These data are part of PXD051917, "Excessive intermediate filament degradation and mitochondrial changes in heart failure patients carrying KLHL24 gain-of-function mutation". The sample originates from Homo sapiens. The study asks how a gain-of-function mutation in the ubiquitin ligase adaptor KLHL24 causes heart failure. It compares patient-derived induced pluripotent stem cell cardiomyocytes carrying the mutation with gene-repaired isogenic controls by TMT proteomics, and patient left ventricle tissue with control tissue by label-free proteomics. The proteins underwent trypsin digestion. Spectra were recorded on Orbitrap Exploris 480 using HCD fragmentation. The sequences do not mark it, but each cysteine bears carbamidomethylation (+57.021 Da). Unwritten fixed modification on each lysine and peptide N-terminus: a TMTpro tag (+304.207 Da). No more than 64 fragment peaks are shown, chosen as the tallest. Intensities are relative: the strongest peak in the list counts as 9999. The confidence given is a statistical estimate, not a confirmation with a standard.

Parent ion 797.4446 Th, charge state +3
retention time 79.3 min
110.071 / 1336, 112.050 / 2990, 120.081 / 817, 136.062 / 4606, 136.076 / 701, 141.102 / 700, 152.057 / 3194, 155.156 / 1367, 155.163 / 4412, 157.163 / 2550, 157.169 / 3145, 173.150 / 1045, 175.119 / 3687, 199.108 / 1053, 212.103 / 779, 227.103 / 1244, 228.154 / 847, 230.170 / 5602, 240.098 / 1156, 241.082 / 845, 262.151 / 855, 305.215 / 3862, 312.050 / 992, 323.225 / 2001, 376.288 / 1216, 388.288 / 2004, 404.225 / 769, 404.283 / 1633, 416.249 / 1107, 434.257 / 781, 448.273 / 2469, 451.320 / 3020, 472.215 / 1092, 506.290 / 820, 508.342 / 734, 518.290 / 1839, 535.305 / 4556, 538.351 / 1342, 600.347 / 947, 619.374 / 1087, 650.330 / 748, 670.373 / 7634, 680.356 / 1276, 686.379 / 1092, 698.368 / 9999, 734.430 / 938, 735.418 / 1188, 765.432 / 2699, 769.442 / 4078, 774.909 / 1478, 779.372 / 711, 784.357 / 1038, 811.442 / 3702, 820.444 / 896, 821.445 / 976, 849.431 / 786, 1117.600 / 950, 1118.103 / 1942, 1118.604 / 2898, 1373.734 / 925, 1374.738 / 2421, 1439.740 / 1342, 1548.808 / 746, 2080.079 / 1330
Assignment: VLEEEENKPNPVTQR (90%)
Modified residues: only the fixed ones; Molecular formula: C91[13C]14H174N24[15N]4O34; Theoretical neutral mass: 2389.3098 Da; Error: +0.9 ppm; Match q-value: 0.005; Protein: 3-hydroxy-3-methylglutaryl-coenzyme A reductase (HMGCR, P04035); Residues: 241-255; Taxon: Homo sapiens; Measured neutral mass: 2389.312 Da
Peak identities: 175.12 -> y1, 305.22 -> intact tag, 376.29 -> a1, 404.23 -> y3, 404.28 -> b1, 600.35 -> y5, 811.44 -> y7